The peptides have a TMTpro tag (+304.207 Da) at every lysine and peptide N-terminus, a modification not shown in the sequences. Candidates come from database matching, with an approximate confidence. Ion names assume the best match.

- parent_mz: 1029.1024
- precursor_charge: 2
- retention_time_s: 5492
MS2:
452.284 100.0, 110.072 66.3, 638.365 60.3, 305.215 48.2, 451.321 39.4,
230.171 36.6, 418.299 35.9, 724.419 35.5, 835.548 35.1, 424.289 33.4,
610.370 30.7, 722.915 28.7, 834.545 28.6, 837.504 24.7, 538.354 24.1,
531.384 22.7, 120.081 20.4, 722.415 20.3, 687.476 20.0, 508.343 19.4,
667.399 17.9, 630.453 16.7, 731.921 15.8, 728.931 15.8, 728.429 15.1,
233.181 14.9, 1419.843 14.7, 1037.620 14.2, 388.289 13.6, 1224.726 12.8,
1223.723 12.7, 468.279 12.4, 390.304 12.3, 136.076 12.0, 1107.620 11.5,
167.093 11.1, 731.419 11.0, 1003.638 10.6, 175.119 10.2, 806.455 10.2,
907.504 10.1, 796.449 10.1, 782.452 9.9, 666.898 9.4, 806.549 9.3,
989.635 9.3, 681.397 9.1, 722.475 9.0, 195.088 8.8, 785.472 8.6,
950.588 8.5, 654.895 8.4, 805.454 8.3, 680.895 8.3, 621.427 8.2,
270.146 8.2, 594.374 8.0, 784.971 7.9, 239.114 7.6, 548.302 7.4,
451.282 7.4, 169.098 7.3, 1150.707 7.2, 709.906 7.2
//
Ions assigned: 451.32 (y1 +K); 538.35 (y2 +S); 667.40 (y3 +E); 724.42 (y4 +G); 837.50 (y5 +L); 950.59 (y6 +I); 1037.62 (y7 +S); 1150.71 (y8 +L); 1419.84 (y11 +PAT); 452.28 (b1 +F); 638.37 (b2 +W); 806.46 (b4 +PA); 907.50 (b5 +T); 1107.62 (b7 +LS); 424.29 (a1); 610.37 (a2); 270.15 (internal-PAT); 120.08 (immonium F); 305.22 (cleaved tag)
Rank 1: FWPATLSILGESK
Confidence in the match: 99%
Mods: only the fixed ones | Chemical formula: C85[13C]14H155N17[15N]4O25 | Calculated monoisotopic mass: 2056.1854 Da | Precursor mass error: +2.4 ppm | Bond coverage: 11 of 12 | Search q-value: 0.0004 | Taxon: Mus musculus | Measured neutral mass: 2056.190 Da | Stretches of unproven order: P3-A4

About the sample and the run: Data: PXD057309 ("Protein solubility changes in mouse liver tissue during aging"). Species sampled: Mus musculus. Liver fractions run on short gels, in-gel trypsin digestion, TMT 18-plex labelling, pooled, basic pH reverse-phase offline fractionation, nano C18 acidic LC-MS/MS (90 min) in data-dependent HCD mode. Recorded for this sample: run type: fraction series; material: liver; fraction: 22. Cleavage enzyme: trypsin. Mass spectrometer Orbitrap Exploris 480, fragmentation HCD.